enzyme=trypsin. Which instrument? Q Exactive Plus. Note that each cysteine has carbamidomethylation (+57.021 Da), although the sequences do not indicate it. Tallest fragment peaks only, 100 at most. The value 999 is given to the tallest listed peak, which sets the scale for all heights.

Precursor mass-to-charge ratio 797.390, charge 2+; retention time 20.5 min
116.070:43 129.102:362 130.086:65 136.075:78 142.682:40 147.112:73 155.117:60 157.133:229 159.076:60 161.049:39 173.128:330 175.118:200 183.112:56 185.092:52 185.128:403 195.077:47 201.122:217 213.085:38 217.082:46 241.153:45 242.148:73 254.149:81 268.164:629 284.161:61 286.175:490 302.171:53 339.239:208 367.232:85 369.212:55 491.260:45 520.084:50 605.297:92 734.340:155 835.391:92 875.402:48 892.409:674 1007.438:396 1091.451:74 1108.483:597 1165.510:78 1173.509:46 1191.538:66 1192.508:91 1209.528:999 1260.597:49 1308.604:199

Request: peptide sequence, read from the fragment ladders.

For precursor m/z 797.390 and charge 2+: neutral mass 1592.765 Da.

y ladder, starting at 19.018 for water plus a proton, read from the C-terminus:
y1 175.118: +156.100 = R
y 491.260: +316.142 = perhaps C(+57.02) + R (order unknown)
y 605.297: +114.037 = N
y 734.340: +129.043 = E
y 835.391: +101.051 = T
y 892.409: +57.018 = G
y 1007.438: +115.029 = D
y 1108.483: +101.045 = T
y 1209.528: +101.045 = T
y 1308.604: +99.076 = V
MH+ minus the last y ion: 285.17 = a gap that this step does not resolve

b-ion ladder, read starting at the N-terminus, from a single proton (1.007):
b2 185.128: +184.121 = perhaps A + L/I (order unknown)
b3 286.175: +101.047 = T

Reading, N- to C-terminus: <gap 184.121>TVTTDGTEN<gap 316.142>R (unresolved stretches are given as masses).

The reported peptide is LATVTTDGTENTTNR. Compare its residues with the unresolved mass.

The gap of 184.121 is LA, calculated 184.121.
The gap of 316.142 is TTN, calculated 316.138.
Calculated mass 1592.764 Da; observed 1592.765 Da.

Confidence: very strong
Assigned peaks: 1209.528 (y11) | 892.409 (y8) | 268.164 (b3-H2O) | 1108.483 (y10) | 286.175 (b3) | 185.128 (b2) | 1007.438 (y9) | 173.128 (int(TV-CO)) | 157.133 (a2) | 201.122 (int(TV)) | 175.118 (y1) | 1308.604 (y12) | 734.340 (y6) | 835.391 (y7) | 605.297 (y5) | 1192.508 (y11-NH3) | 367.232 (b4-H2O) | 1091.451 (y10-NH3) | 284.161 (int(TVT-H2O)) | 159.076 (int(GT)) | 183.112 (int(TV-H2O)) | 302.171 (int(TVT)) | 217.082 (int(TD)) | 491.260 (y4)